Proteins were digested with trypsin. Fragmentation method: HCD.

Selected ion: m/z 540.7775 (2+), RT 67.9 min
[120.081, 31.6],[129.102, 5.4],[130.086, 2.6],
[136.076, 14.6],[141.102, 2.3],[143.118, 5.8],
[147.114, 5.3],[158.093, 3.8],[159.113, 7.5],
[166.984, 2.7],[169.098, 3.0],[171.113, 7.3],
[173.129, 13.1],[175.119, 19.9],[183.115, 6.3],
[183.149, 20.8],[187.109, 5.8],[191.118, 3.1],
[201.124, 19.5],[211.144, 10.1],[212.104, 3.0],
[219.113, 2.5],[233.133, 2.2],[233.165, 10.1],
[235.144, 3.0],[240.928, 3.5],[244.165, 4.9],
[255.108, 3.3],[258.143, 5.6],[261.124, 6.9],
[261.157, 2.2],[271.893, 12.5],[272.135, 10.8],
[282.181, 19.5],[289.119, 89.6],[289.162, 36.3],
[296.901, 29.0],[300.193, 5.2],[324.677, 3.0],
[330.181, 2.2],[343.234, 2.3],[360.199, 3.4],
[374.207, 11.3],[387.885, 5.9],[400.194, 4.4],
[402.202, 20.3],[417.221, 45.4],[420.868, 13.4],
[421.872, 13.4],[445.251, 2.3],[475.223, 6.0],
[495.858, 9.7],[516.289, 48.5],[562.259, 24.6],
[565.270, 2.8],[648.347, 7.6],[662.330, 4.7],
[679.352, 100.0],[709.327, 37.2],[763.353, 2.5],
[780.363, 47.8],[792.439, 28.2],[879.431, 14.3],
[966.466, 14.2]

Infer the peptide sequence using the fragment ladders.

For precursor m/z 540.7775 and charge 2+: neutral mass 1079.540 Da.

y series | from C-terminus | start H2O + H+ (19.018):
y1 175.119: +156.101 = R
y2 289.162: +114.043 = N
y3 360.199: +71.037 = A
y4 417.221: +57.022 = G
y5 516.289: +99.068 = V
y6 679.352: +163.063 = Y
y7 792.439: +113.087 = L/I
Delta (MH+ - last y): 288.11 = a gap (residues unknown)

Start at 1.007 (a proton) and follow the b series from the N-terminus:
b ion 289.119: +288.112 = a gap (residues unknown)
b ion 402.202: +113.083 = L/I
b ion 565.270: +163.068 = Y

Partial sequence: (288.112 Da)LYVGANR. Read L as L or I.

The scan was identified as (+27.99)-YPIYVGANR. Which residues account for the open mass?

288.112: (+27.99)-YP, 288.111 by calculation
Its calculated mass is 1079.540 Da, and the precursor gives 1079.540.

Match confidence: highly likely
Fragment assignments: 175.119 = y1 +R, 289.162 = y2 +N, 360.199 = y3 +A, 417.221 = y4 +G, 516.289 = y5 +V, 679.352 = y6 +Y, 792.439 = y7 +I, 445.251 = y8^2 +P, 289.119 = b2 +(+27.99)-YP, 402.202 = b3 +I, 565.270 = b4 +Y, 158.093 = y1-NH3, 272.135 = y2-NH3, 400.194 = y4-NH3, 662.330 = y6-NH3, 261.124 = a2, 374.207 = a3, 183.149 = internal PI-CO, 211.144 = internal PI, 136.076 = imm Y